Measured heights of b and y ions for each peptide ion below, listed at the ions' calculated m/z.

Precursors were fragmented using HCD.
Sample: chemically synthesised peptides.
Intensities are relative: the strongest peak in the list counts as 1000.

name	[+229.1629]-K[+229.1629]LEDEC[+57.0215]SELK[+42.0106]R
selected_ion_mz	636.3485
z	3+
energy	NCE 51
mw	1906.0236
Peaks
[175.12, 1000] [y1]  [294.22, 230] [b1^2]  [345.22, 120] [y2]  [350.76, 80] [b2^2]  [415.28, 160] [b3^2]  [458.31, 160] [y3]  [472.79, 610] [b4^2]  [537.32, 150] [b5^2]  [587.43, 60] [b1]  [617.33, 60] [b6^2]
[674.38, 50] [y5]  [700.51, 10] [b2]  [829.55, 10] [b3]  [834.41, 50] [y6]  [944.58, 60] [b4]  [963.46, 80] [y7]  [1073.62, 20] [b5]  [1078.48, 30] [y8]
$$$$

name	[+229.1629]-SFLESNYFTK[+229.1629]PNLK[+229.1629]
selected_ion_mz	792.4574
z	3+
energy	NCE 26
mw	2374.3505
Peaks
[317.20, 40] [b1]  [376.28, 80] [y1]  [464.27, 40] [b2]  [489.36, 20] [y2]  [529.36, 60] [y5^2]  [577.35, 50] [b3]  [579.88, 70] [y6^2]  [603.40, 20] [y3]  [653.42, 70] [y7^2]  [700.46, 340] [y4]
[706.40, 70] [b4]  [734.95, 50] [y8^2]  [791.97, 1000] [y9^2]  [835.49, 160] [y10^2]  [838.46, 510] [b10^2]  [886.98, 10] [b11^2]  [900.01, 60] [y11^2]  [907.47, 30] [b6]  [944.01, 30] [b12^2]  [956.55, 60] [y12^2]
[1000.55, 60] [b13^2]  [1030.09, 80] [y13^2]  [1057.71, 10] [y5]  [1070.54, 40] [b7]  [1158.76, 30] [y6]  [1217.60, 30] [b8]  [1305.83, 10] [y7]  [1318.65, 20] [b9]
$$$$

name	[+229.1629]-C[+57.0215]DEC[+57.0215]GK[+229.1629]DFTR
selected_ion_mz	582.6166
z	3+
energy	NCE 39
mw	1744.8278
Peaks
[175.12, 480] [y1]  [276.17, 30] [y2]  [390.20, 80] [b1]  [423.24, 660] [y3]  [476.77, 50] [y6^2]  [505.23, 400] [b2]  [538.26, 50] [y4]  [556.79, 170] [y7^2]  [604.79, 130] [b6^2]  [621.31, 390] [y8^2]
[634.27, 160] [b3]  [662.31, 1000] [b7^2]  [678.82, 90] [y9^2]  [735.84, 130] [b8^2]  [786.37, 250] [b9^2]  [851.32, 10] [b5]
$$$$

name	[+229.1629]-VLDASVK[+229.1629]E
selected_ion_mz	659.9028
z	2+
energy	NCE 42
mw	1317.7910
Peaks
[329.24, 890] [b1]  [442.32, 250] [b2]  [505.32, 540] [y2]  [557.35, 1000] [b3]  [586.38, 90] [b7^2]  [604.39, 170] [y3]  [691.42, 230] [y4]  [715.42, 470] [b5]  [762.46, 460] [y5]  [814.49, 170] [b6]
[877.48, 200] [y6]  [990.57, 300] [y7]
$$$$

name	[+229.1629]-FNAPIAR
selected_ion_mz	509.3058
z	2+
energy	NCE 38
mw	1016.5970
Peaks
[175.12, 1000] [y1]  [246.16, 70] [y2]  [359.24, 10] [y3]  [377.24, 180] [b1]  [456.29, 160] [y4]  [491.28, 350] [b2]  [527.33, 110] [y5]  [562.32, 970] [b3]  [641.37, 170] [y6]  [659.37, 100] [b4]
[772.46, 250] [b5]  [843.49, 110] [b6]
$$$$

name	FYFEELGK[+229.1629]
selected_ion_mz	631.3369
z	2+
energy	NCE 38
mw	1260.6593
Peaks
[311.14, 390] [b2]  [376.28, 200] [y1]  [433.30, 1000] [y2]  [458.21, 50] [b3]  [546.38, 500] [y3]  [587.25, 20] [b4]  [675.42, 340] [y4]  [804.47, 220] [y5]  [951.53, 150] [y6]
$$$$